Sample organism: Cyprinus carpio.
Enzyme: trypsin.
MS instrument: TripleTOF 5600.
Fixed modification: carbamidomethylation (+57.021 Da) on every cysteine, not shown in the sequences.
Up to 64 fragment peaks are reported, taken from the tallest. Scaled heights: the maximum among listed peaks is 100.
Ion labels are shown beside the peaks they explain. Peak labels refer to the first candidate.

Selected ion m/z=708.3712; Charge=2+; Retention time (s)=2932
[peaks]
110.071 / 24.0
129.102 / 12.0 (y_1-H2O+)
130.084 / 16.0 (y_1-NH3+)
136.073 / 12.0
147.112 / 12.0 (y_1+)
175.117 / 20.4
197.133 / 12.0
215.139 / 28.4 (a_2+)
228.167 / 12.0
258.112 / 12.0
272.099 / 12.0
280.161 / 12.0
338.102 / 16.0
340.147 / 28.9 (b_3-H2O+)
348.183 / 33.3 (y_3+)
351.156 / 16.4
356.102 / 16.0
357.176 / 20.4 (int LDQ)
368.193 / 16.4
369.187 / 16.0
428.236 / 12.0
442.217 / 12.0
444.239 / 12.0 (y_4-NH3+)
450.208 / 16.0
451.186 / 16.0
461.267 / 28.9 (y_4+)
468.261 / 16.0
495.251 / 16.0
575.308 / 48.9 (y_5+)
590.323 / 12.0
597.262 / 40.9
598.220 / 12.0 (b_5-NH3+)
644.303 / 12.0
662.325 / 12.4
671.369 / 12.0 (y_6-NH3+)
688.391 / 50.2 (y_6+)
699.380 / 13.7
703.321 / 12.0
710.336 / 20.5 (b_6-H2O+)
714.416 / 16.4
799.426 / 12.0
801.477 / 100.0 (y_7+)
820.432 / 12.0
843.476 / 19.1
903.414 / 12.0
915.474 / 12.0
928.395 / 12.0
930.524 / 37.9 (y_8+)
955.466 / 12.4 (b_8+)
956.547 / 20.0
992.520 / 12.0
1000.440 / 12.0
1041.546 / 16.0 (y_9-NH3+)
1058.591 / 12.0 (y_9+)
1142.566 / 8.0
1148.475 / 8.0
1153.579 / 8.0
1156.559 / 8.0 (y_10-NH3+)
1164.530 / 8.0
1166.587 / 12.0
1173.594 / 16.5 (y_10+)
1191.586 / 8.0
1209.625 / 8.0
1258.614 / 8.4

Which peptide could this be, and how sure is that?
ELDQEIINLNSK
Confidence: confident, 99%
Other possibilities: none in contention

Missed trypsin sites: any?
No missed cleavages.